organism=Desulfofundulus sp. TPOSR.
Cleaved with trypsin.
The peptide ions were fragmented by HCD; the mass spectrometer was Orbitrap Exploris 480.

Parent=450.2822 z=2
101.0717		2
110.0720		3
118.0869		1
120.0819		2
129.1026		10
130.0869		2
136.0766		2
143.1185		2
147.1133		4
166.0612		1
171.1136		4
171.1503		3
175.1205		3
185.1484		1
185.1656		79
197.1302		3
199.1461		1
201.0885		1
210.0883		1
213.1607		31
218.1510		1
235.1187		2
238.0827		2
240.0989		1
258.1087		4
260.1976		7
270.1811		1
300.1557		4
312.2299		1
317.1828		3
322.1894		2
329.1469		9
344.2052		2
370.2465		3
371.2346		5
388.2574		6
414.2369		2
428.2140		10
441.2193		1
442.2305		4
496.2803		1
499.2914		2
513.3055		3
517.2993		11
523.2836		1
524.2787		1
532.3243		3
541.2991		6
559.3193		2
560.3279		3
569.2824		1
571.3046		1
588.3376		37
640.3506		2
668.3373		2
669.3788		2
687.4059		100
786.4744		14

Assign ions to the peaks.
147.11 (y1 +K) | 260.20 (y2 +L) | 388.26 (y3 +Q) | 517.30 (y4 +E) | 588.34 (y5 +A) | 687.41 (y6 +V) | 344.21 (y6(2+)) | 786.47 (y7 +V) | 213.16 (b2 +LV) | 312.23 (b3 +V) | 129.10 (y1-H2O) | 130.09 (y1-NH3) | 370.25 (y3-H2O) | 499.29 (y4-H2O) | 571.30 (y5-NH3) | 185.17 (a2) | 143.12 (internal VA-CO) | 171.11 (internal VA) | 171.15 (internal VV-CO) | 199.15 (internal VV) | 201.09 (internal AE) | 240.10 (internal EQ-H2O) | 258.11 (internal EQ) | 270.18 (internal VVA) | 300.16 (internal VAE) | 329.15 (internal AEQ) | 428.21 (internal VAEQ) | 442.23 (internal AEQL) | 101.07 (Q immonium)

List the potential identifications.
#1 LVVAEQLK	confident, 99%

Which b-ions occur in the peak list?
b2 and b3.

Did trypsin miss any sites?
Zero.

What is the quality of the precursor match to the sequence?
Expected m/z 450.2817; deviation +1.2 ppm.

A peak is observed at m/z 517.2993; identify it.
The peak at m/z 517.2993 comes from y4, that is, the last 4 residues (EQLK), charge 1+.